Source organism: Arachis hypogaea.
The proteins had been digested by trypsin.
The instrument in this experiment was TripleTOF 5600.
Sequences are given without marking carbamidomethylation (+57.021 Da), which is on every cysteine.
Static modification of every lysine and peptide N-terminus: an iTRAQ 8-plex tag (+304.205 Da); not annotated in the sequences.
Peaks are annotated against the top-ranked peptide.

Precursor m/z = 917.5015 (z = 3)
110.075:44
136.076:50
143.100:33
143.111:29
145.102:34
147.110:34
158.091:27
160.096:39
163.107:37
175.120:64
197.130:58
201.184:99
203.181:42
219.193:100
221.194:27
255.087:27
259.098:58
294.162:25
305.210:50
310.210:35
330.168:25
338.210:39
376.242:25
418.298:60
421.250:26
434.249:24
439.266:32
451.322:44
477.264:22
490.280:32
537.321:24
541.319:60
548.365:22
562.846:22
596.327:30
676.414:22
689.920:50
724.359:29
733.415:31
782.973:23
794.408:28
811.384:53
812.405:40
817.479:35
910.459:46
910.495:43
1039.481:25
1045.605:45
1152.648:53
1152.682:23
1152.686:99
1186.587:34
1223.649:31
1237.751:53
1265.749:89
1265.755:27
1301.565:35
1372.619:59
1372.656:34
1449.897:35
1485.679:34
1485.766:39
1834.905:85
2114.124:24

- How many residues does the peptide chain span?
  20 residues in total.

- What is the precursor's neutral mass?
  The value is 2749.483 Da, the product of (m/z − 1.00728) and 3.

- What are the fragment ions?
  y1 = 175.120; y6 = 724.359; y7 = 811.384; y8 = 910.459; y10 = 1186.587; y12 = 1372.656; b5 2+ = 541.319; b6 = 1152.682; b7 = 1265.755; b8 2+ = 689.920; b9 = 1449.897; b10 2+ = 782.973; y1-NH3 = 158.091; imm(Y) = 136.076; intact tag = 305.210

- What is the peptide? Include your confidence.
  KGTGEALLADFEVSEGIYSR (confident, 99%)

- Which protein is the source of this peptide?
  Prefoldin subunit 3 (Ahy_B01g055507, A0A445AWC4), residues 87 to 106 (not unique: other genes encoding it, 1).